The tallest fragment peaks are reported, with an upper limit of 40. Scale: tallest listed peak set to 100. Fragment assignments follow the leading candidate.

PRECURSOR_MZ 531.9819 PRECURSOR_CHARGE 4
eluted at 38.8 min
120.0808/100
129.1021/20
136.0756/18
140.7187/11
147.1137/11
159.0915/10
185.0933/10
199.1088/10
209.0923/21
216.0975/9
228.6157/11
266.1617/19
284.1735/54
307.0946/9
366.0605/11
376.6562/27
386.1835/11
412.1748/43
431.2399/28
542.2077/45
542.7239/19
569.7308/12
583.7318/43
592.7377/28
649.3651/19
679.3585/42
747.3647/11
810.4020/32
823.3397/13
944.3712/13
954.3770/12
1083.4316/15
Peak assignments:
  147.1137 y1 +K
  284.1735 y2 +H
  431.2399 y3 +F
  679.3585 y5 +FT
  810.4020 y6 +M
  376.6562 b6 2+
  823.3397 b7 +A
  412.1748 b7 2+
  954.3770 b8 +M
  1083.4316 b9 +E
  542.2077 b9 2+
  592.7377 b10 2+ +T
  129.1021 y1-H2O
  266.1617 y2-H2O
  209.0923 b2-H2O
  583.7318 b10-H2O 2+
  199.1088 a2
  216.0975 internal SQ
  386.1835 internal TFH
  120.0808 imm(F)
Candidates: {"(ac)-PSQMEHAMETMMFTFHK": "99%"}
Modifications: acetylation on the N-terminus
Molecular formula: C92H137N23O27S4
Calculated monoisotopic mass: 2123.8937 Da
Backbone bonds with an ion: 10 of 16
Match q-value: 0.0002
Protein: Protein S100-A10 (S100A10, P60903)
Location: 2-18
Observed mass: 2123.898 Da
Order not fixed by the main ion series: P1-H6, F13-T14

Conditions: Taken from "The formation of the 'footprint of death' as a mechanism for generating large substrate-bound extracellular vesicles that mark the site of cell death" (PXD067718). Sample organism: Homo sapiens. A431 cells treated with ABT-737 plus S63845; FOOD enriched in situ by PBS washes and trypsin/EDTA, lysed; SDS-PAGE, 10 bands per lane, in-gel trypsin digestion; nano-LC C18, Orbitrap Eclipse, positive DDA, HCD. Digestion of the proteins employed trypsin. Fragmentation was carried out by HCD, with Orbitrap Eclipse as the instrument.